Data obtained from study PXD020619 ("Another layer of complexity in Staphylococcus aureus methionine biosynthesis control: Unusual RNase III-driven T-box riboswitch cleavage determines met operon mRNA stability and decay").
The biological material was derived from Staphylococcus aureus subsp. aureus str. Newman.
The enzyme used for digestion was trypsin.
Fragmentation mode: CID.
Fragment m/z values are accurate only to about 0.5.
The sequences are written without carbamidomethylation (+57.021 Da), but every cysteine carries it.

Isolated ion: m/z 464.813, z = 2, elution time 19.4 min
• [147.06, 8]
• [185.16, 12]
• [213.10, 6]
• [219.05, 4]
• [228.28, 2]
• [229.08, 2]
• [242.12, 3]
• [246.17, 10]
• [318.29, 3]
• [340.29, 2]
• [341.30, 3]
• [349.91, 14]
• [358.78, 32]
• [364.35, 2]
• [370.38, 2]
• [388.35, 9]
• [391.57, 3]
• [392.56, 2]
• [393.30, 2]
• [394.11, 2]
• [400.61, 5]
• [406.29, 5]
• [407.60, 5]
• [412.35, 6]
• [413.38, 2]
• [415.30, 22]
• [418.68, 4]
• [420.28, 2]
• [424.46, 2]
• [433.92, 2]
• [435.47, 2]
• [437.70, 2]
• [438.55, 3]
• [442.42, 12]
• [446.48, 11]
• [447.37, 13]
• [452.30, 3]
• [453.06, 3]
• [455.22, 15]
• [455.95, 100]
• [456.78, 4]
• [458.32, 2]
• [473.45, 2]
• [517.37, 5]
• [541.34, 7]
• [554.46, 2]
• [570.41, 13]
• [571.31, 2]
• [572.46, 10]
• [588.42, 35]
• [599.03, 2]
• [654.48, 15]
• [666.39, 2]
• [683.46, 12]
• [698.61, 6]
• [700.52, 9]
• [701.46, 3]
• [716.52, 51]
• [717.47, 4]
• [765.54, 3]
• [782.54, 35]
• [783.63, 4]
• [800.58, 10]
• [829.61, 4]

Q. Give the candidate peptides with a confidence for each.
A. VLKAELKK
Confidence in the match: almost certain, 99%

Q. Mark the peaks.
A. {"455.95": "prec-H2O++", "716.52": "y6", "588.42": "y5", "782.54": "b7", "358.78": "y6++", "415.30": "y7++", "654.48": "b6", "349.91": "y6-H2O++", "570.41": "y5-H2O", "185.16": "a2", "388.35": "y3", "147.06": "y1", "541.34": "b5", "412.35": "b4", "517.37": "y4", "783.63": "b7 M+1", "717.47": "y6 M+1", "829.61": "y7", "341.30": "b3", "765.54": "b7-NH3", "370.38": "y3-H2O", "413.38": "b4 M+1"}

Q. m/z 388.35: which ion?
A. That peak, m/z 388.35, is y3: the last 3 residues (LKK), charge 1+.

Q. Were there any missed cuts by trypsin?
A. Cleavage did not occur after K3 and K7; the total is 2.

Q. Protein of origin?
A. Fructose-bisphosphate aldolase class 1 (fda, A6QK93), residues 191 to 198.